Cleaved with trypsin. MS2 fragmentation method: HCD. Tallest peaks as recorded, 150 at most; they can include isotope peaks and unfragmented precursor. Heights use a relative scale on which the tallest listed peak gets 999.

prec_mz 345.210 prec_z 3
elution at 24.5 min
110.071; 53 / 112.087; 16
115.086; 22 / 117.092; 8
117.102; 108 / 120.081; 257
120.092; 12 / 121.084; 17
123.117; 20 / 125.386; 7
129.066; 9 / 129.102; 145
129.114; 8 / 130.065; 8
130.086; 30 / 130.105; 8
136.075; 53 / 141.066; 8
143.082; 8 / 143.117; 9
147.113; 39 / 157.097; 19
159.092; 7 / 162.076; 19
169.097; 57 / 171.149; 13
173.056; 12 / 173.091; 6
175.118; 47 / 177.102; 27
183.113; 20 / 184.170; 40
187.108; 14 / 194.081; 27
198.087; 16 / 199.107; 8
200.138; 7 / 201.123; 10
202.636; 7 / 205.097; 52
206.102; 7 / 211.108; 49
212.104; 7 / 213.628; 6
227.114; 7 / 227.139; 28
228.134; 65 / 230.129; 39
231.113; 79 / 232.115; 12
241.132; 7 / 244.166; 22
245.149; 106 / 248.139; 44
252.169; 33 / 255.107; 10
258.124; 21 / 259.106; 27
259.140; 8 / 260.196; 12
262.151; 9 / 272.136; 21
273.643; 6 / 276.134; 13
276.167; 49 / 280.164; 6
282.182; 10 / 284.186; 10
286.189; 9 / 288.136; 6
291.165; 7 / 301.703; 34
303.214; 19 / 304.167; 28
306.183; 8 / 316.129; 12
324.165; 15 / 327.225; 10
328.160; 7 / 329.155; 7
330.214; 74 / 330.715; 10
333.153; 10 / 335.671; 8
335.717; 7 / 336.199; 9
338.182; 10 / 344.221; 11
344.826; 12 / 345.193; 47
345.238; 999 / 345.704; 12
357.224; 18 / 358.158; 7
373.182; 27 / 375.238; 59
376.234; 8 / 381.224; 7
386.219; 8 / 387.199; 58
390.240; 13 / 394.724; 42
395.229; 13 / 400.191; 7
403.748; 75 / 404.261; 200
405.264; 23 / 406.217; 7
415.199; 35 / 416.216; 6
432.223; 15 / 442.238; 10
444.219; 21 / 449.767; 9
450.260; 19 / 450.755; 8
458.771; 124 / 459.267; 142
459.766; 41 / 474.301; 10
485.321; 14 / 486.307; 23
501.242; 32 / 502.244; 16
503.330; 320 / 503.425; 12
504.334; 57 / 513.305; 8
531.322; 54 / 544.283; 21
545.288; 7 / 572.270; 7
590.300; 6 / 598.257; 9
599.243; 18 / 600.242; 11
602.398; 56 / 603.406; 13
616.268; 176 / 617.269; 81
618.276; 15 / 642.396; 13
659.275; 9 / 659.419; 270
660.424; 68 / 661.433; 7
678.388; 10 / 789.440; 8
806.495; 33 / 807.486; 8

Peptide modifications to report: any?
None to report.

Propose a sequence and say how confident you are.
1. VQFGVVTRK (99%)

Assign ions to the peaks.
m/z 112.09: imm. R-NH3
m/z 120.08: imm. F
m/z 121.08: imm. F isotope
m/z 129.10: y1-H2O
m/z 129.11: imm. R
m/z 130.09: y1-NH3
m/z 147.11: y1
m/z 157.10: internal GV
m/z 177.10: internal FG-CO
m/z 183.11: internal VT-H2O
m/z 200.14: a2
m/z 201.12: internal VT
m/z 202.64: y3++
m/z 205.10: internal FG
m/z 206.10: internal FG isotope
m/z 211.11: b2-NH3
m/z 228.13: b2
m/z 248.14: internal QF-CO
m/z 252.17: y4++
m/z 276.13: internal QF
m/z 286.19: y2-NH3
m/z 301.70: y5++
m/z 303.21: y2
m/z 304.17: internal FGV
m/z 330.21: y6++
m/z 330.72: y6++ isotope
m/z 333.15: internal QFG
m/z 357.22: internal VTR
m/z 403.75: y7++
m/z 404.26: y3
m/z 405.26: y3 isotope
m/z 415.20: b4-NH3
m/z 432.22: b4
m/z 458.77: y8-H2O++
m/z 459.27: y8-NH3++
m/z 459.77: y8-NH3++ isotope
m/z 485.32: y4-H2O
m/z 486.31: y4-NH3
m/z 503.33: y4
m/z 504.33: y4 isotope
m/z 602.40: y5
m/z 603.41: y5 isotope
m/z 642.40: y6-NH3
m/z 659.42: y6
m/z 660.42: y6 isotope
m/z 661.43: y6 2nd isotope
m/z 806.50: y7